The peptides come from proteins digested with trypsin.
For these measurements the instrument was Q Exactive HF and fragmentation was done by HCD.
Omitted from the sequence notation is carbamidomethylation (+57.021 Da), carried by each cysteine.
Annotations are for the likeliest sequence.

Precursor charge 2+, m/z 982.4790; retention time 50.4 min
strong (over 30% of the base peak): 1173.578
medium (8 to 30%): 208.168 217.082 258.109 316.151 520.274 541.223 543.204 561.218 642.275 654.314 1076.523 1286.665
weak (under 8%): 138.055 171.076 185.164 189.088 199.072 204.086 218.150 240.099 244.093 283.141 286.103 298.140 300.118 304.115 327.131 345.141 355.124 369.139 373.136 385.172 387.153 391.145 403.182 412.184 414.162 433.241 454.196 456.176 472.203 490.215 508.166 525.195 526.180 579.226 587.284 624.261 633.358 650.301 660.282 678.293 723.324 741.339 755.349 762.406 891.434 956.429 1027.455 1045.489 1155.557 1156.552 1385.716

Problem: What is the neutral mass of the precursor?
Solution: Neutral mass: 1962.943 Da; formula: (m/z − 1.00728) × 2.

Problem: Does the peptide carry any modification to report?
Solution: None to report.

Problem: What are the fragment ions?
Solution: y_11 1173.578 | y_12 1286.665 | y_5 520.274 | b_3-H2O 258.109 | b_6-H2O 561.218 | int. PGQEEL 654.314 | y_10 1076.523 | int. SE 217.082 | int. SEV 316.151 | int. PGQEE 541.223 | int. PGQE 412.184 | y_6 633.358 | y_4 433.241 | b_4-H2O 345.141 | y_7 762.406 | b_2-H2O 171.076 | b_7-H2O 660.282 | b_2 189.088 | int. PGQ 283.141 | y_11-NH3 1156.552 | y_8 891.434 | int. SEV-H2O 298.140 | int. SSE-H2O 286.103 | y_2 218.150 | y_11-H2O 1155.557 | int. SSEV 403.182 | y_13 1385.716 | int. SSSE 391.145 | b_6 579.226 | int. QEE-H2O 369.139 | int. SSE 304.115 | b_7 678.293 | int. SE-H2O 199.072 | a_7 650.301 | int. QEE 387.153

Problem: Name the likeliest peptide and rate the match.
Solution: STSSSEVLPGQEELSSQAK (prob. 0.99)